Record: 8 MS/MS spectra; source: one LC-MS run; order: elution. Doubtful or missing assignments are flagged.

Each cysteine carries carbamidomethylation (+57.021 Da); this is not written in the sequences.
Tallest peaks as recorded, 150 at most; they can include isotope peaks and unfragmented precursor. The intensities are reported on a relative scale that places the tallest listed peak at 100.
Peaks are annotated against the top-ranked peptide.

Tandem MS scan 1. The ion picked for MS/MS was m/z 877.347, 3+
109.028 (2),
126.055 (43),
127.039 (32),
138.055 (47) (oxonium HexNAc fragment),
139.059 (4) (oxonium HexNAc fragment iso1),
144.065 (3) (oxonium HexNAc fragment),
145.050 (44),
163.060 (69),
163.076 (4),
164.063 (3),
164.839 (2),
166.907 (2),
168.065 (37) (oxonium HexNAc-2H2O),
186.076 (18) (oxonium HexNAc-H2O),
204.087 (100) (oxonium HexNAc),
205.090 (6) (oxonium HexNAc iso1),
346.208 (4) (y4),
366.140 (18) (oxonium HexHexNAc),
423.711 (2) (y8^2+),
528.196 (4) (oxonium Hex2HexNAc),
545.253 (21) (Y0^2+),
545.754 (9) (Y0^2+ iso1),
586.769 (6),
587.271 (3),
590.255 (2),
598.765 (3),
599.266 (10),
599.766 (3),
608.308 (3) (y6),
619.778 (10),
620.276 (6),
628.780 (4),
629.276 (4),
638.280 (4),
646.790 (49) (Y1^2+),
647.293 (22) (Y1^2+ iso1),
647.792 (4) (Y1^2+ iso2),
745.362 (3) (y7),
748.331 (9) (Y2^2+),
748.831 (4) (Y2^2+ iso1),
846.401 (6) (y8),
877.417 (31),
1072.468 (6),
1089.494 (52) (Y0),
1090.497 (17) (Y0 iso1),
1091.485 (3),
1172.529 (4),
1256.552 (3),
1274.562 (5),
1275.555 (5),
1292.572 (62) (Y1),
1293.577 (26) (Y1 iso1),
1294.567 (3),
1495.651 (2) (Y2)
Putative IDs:
#1 N[Glycan:HexNAc2Hex7]ETHFDAGAK (fairly high)
Calculated monoisotopic mass: 2629.0172 Da
Matched intensity: 63%

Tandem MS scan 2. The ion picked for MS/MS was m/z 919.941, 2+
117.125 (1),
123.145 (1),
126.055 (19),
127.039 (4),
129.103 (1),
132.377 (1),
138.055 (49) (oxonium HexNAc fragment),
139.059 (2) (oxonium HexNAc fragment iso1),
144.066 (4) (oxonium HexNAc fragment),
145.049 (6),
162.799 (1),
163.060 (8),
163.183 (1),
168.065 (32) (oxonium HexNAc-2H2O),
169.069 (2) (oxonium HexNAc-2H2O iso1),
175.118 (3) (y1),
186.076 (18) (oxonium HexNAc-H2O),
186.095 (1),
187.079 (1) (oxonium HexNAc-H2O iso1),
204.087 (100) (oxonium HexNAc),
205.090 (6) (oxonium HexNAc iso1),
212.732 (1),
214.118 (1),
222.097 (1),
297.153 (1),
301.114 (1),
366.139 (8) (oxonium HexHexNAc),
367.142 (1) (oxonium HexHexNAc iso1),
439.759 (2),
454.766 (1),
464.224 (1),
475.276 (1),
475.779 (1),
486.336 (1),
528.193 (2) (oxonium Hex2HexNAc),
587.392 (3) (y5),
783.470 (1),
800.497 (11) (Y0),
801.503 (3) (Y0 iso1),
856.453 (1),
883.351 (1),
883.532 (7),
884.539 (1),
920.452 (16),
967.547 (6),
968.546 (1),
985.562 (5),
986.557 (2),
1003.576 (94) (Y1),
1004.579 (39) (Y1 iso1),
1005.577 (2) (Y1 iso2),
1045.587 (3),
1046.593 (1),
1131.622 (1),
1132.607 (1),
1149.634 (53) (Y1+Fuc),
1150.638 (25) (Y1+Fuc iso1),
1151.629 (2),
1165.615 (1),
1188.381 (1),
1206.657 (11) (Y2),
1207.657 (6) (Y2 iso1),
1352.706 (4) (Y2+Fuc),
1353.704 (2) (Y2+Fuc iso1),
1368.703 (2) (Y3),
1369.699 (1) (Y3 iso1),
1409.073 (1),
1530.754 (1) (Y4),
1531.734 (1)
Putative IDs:
#1 N[Glycan:HexNAc2Hex3Fuc1]VTVVLR (fairly high)
Calculated monoisotopic mass: 1837.8667 Da
Matched intensity: 82%

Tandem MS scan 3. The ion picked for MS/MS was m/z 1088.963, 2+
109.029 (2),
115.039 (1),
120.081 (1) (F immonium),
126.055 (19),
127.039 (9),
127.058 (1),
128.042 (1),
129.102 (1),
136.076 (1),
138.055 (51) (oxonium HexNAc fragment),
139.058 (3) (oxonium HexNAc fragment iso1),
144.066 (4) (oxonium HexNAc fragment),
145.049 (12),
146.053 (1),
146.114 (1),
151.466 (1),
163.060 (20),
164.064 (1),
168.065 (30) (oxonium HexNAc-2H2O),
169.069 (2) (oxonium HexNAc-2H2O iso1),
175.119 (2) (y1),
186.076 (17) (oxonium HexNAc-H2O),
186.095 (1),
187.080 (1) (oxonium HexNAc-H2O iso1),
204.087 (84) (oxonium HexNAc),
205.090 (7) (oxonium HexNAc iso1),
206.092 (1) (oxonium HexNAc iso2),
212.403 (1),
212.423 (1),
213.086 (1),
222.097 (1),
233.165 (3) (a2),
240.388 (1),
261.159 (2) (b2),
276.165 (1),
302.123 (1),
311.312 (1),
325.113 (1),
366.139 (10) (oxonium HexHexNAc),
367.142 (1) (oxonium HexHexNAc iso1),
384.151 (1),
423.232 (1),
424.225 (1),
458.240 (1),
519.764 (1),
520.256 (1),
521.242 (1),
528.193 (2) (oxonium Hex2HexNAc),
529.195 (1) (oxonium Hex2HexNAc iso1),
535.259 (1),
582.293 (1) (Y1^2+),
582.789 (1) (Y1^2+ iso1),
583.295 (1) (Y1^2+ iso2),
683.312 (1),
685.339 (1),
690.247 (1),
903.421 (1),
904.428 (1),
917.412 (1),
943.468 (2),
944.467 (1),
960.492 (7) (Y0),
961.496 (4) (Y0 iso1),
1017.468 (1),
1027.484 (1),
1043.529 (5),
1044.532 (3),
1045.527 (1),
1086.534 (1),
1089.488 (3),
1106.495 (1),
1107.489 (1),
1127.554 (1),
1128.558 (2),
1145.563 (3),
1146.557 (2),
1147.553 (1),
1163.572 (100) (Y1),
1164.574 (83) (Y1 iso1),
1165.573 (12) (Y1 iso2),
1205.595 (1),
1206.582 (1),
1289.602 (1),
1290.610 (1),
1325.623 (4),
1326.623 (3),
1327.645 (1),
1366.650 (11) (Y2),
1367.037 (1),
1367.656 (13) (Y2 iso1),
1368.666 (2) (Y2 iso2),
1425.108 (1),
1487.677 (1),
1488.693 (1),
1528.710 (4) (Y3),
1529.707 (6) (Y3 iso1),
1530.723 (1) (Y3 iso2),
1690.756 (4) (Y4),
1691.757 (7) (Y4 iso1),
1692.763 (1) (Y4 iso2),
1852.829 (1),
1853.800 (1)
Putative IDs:
#1 FLYN[Glycan:HexNAc2Hex5]FTR (fairly high)
Calculated monoisotopic mass: 2175.9094 Da
Matched intensity: 80%

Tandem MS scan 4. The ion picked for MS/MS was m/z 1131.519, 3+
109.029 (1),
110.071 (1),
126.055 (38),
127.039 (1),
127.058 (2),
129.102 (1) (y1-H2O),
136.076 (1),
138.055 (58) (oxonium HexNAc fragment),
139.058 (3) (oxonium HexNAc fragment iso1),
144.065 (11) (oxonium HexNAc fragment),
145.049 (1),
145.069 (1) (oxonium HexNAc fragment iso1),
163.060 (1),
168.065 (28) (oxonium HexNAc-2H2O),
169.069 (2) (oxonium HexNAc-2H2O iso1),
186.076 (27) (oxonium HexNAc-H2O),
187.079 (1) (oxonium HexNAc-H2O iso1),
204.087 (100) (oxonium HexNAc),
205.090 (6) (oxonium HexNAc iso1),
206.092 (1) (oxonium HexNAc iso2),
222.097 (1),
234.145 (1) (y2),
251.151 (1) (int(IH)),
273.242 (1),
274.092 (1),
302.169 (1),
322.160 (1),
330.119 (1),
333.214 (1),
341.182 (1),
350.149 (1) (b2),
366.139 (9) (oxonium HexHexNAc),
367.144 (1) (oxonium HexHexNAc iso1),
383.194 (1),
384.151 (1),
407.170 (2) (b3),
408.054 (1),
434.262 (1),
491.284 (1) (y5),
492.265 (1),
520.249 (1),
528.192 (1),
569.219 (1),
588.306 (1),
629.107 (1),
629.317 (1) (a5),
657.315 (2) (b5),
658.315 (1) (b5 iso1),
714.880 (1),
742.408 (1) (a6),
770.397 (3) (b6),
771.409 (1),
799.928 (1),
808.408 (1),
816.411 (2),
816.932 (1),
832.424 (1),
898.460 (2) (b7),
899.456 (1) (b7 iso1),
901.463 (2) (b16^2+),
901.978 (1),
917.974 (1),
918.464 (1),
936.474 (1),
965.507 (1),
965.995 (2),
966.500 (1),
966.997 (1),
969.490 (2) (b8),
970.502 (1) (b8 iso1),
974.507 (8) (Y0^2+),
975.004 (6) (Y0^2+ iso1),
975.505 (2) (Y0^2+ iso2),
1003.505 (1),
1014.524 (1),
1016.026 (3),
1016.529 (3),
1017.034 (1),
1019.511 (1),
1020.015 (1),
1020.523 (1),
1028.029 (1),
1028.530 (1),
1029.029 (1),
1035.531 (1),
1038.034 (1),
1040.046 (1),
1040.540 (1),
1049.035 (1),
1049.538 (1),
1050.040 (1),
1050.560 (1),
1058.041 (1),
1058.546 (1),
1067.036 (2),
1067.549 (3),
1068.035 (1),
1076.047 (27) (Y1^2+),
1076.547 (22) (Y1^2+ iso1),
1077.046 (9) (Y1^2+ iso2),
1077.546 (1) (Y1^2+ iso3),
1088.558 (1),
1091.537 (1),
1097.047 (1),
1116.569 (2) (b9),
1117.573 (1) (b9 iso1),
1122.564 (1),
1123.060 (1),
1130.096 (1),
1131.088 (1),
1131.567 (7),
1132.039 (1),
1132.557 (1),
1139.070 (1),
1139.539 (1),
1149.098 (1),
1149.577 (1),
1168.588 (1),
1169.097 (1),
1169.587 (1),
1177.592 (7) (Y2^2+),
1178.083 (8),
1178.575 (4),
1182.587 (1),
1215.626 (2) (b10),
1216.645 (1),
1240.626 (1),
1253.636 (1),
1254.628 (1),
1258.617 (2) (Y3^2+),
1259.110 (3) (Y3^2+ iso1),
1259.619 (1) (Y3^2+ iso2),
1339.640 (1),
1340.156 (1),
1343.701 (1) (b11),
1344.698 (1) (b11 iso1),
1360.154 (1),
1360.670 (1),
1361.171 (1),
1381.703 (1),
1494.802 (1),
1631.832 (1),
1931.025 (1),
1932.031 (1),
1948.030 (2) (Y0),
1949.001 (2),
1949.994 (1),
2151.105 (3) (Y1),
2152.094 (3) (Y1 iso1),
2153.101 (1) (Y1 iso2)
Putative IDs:
#1 YWGIHLQAFVQNGTVSK, glycosylated (about 1445 Da of glycan, composition uncertain) (fairly high)

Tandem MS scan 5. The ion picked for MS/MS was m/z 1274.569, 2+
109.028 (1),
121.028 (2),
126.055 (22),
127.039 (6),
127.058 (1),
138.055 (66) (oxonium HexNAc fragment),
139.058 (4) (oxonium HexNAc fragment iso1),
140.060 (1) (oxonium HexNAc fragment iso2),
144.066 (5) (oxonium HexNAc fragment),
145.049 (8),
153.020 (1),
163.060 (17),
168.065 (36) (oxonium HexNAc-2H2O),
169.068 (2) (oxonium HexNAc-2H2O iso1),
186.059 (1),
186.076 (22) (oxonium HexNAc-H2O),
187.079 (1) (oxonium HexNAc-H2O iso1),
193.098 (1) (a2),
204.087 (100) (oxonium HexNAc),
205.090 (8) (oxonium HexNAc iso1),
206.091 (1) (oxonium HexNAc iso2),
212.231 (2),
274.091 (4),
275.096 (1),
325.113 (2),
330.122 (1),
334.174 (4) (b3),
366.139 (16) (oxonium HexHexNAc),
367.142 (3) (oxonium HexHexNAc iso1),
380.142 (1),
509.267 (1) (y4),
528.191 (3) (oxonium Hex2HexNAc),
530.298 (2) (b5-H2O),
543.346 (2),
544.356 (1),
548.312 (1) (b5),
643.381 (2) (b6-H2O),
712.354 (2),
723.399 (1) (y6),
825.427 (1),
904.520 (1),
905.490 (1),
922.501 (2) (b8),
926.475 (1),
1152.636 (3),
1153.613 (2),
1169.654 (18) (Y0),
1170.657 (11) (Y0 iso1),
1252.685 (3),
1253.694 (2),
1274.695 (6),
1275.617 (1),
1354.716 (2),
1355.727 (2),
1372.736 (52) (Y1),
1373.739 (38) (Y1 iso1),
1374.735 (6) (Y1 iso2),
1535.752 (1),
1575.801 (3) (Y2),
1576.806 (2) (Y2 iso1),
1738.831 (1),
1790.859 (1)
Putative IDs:
#1 GYLLTLN[Glycan:HexNAc2Hex6]FTK (fairly high)
Calculated monoisotopic mass: 2547.1249 Da
Matched intensity: 80%

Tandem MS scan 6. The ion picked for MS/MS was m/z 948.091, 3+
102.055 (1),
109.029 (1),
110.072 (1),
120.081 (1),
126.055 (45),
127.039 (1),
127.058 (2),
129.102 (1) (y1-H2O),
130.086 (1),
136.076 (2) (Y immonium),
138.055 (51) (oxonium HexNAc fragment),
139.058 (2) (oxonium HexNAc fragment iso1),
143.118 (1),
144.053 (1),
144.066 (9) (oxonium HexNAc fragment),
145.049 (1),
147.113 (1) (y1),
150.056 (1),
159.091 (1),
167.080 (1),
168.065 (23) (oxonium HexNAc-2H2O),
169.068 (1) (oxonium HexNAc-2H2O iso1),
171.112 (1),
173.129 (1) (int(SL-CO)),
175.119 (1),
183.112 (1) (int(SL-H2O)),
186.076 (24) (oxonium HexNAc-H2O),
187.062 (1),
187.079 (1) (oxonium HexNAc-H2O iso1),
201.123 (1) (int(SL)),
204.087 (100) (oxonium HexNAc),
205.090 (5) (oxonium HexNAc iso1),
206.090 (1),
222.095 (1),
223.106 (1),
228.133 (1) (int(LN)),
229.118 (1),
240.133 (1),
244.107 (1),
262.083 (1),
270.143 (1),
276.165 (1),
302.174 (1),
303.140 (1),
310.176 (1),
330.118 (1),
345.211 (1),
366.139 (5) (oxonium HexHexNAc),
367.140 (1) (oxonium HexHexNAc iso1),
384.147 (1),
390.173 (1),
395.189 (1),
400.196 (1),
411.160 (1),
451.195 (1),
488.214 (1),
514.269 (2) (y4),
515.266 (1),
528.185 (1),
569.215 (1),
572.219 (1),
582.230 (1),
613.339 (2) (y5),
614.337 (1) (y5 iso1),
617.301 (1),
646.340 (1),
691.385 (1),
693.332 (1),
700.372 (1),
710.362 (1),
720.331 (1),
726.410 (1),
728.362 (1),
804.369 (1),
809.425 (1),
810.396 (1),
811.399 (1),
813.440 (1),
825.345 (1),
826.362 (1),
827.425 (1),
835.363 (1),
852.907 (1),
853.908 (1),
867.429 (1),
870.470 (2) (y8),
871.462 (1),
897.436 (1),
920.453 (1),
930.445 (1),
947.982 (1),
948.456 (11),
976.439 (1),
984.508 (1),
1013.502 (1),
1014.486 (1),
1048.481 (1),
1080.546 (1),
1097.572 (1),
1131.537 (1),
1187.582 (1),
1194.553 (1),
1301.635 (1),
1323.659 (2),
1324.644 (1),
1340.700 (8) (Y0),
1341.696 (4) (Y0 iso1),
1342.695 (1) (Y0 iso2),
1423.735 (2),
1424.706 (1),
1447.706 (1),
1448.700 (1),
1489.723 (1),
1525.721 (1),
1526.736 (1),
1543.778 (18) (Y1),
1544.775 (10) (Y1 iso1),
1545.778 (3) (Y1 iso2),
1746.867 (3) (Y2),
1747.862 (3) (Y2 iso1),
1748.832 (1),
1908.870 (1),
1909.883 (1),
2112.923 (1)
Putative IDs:
#1 GWLN[Glycan:HexNAc5Hex3]GSLVGFYK (fairly high)
Calculated monoisotopic mass: 2841.2478 Da
Matched intensity: 73%

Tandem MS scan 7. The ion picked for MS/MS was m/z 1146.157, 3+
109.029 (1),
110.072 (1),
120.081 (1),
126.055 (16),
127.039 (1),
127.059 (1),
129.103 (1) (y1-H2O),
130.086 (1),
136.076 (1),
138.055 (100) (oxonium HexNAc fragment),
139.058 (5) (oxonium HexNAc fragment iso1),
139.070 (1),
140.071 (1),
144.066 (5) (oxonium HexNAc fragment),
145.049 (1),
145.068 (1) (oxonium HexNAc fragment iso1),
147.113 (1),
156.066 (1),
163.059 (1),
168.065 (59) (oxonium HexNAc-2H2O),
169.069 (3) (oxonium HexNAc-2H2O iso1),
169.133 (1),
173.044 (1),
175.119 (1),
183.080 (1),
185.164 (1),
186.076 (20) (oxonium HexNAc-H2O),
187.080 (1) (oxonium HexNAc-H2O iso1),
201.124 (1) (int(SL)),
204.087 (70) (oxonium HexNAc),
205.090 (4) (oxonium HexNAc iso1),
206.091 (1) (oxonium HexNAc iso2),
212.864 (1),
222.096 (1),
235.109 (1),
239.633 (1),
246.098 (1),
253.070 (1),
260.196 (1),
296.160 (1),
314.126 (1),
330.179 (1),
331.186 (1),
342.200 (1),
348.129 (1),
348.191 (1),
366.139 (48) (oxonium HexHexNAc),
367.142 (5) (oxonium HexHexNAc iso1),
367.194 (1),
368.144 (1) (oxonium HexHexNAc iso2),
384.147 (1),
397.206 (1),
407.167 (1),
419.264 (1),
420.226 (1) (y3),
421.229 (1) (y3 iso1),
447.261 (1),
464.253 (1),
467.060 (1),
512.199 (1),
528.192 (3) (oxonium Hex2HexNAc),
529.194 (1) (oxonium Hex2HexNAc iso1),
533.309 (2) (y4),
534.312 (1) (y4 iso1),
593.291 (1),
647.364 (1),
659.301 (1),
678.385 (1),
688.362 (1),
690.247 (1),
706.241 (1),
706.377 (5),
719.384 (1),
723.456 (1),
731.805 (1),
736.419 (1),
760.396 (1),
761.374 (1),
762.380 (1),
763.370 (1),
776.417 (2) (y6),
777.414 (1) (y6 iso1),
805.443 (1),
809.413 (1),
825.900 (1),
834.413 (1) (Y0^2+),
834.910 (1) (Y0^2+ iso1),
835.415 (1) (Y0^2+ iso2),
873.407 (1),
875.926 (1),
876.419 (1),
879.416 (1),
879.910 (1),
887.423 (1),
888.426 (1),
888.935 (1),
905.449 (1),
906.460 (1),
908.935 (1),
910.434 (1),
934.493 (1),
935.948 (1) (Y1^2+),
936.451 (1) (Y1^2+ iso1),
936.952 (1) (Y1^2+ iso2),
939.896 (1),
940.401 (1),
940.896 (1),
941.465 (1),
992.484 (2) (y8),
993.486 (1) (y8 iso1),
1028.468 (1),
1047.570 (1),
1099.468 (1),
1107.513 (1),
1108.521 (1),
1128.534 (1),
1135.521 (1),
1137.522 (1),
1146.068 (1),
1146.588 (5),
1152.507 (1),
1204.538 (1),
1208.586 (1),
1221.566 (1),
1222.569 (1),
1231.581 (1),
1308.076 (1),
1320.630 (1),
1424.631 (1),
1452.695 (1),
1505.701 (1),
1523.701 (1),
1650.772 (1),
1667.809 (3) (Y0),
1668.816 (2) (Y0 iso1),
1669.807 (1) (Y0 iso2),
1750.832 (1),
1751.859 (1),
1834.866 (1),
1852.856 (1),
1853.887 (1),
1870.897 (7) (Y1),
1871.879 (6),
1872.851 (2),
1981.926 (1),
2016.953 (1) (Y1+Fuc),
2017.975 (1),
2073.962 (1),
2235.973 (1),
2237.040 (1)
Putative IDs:
#1 FSLVN[Glycan:HexNAc4Hex5Fuc1]DSEGWLCIK (fairly high)
Calculated monoisotopic mass: 3435.4420 Da
Matched intensity: 82%

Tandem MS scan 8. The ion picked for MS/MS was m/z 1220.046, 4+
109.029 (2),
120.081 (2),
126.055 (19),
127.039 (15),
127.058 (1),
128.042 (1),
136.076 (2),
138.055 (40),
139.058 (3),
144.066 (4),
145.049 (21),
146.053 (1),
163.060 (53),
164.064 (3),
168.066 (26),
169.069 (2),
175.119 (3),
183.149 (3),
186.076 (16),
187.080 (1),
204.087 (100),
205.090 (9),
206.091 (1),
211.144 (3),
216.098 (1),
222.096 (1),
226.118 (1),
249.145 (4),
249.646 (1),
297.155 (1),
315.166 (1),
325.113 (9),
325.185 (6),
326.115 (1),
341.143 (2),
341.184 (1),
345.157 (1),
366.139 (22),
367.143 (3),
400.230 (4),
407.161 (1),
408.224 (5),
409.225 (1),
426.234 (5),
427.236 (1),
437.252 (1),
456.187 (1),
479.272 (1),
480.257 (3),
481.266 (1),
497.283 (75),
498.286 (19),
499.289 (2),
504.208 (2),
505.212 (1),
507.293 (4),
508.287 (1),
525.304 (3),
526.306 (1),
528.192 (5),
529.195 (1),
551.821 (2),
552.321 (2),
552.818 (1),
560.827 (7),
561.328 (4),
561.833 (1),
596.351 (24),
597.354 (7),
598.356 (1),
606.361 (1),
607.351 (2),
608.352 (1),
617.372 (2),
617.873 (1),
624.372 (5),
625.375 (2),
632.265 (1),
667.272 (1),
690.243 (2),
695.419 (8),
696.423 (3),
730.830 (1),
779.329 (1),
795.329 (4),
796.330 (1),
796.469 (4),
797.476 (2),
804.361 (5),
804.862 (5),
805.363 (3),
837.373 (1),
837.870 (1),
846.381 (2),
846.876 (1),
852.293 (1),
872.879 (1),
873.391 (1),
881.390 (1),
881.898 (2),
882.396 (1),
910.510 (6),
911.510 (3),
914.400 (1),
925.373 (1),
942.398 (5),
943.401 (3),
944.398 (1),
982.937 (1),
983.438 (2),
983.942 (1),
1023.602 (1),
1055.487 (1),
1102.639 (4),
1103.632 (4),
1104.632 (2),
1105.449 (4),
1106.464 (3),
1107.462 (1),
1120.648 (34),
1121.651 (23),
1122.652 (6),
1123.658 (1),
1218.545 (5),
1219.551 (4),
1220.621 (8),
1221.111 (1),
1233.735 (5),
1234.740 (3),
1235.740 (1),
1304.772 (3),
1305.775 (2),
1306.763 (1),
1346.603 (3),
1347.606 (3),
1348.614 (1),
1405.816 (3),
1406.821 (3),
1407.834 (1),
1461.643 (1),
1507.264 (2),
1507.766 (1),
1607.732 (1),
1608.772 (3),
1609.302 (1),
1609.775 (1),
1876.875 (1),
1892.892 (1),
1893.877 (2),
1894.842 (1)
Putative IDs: unidentified

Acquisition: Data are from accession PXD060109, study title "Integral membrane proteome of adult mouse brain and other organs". The sample was sourced from Mus musculus. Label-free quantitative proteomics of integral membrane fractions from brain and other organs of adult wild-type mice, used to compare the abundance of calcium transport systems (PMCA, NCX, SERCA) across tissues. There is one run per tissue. Membrane preparations extracted with 100 mM Na2CO3 pH 11, pellets solubilized in ComplexioLyte91, short SDS-PAGE, in-gel tryptic digestion; nanoLC C18 reversed-phase, LTQ Orbitrap XL (also Q Exactive HF-X), label-free quantification. Conditions of this sample: genotype: wild type; material: kidney; extract: integral membrane fraction (carbonate-extracted); time: adult. Proteins were cut into peptides with trypsin.